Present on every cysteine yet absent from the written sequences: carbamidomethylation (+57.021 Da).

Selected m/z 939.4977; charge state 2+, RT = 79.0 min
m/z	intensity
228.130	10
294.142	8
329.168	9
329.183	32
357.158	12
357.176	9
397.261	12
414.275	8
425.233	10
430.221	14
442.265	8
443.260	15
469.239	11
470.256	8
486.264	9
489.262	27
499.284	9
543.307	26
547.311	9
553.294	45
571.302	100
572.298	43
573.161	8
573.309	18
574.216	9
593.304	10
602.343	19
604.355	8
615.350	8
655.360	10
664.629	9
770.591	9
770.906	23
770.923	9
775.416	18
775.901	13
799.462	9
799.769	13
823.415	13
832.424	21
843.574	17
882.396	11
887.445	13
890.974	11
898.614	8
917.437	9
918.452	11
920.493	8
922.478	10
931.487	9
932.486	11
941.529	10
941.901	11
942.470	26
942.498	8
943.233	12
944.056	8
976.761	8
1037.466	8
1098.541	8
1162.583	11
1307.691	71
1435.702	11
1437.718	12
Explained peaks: 571.30 b5 | 1307.69 y11 | 553.29 b5-H2O | 329.18 b3 | 489.26 y4 | 543.31 a5 | 832.42 y14^2+ | 602.34 y5 | 775.42 y13^2+ | 823.42 y14-H2O^2+ | 932.49 y8-H2O | 425.23 b4-NH3 | 486.26 internal PIFQ | 357.18 internal NLE | 442.27 b4 | 470.26 internal INLE
Peptide: TINLEPIFQGYIDNLK
Estimated confidence: 0.90
Mods: none; Formula: C87H136N20O26; Calculated monoisotopic mass: 1876.9935 Da; Bond coverage: 6 of 15; Precursor neutral mass: 1876.981 Da; Order taken from the database: T1-I2, P6-Y11, D13-K16

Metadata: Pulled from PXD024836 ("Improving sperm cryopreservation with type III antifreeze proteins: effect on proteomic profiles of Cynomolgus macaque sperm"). Experimental condition: organism: Macaca fascicularis; material: sperm. The proteins were cleaved with trypsin. Run on timsTOF Pro.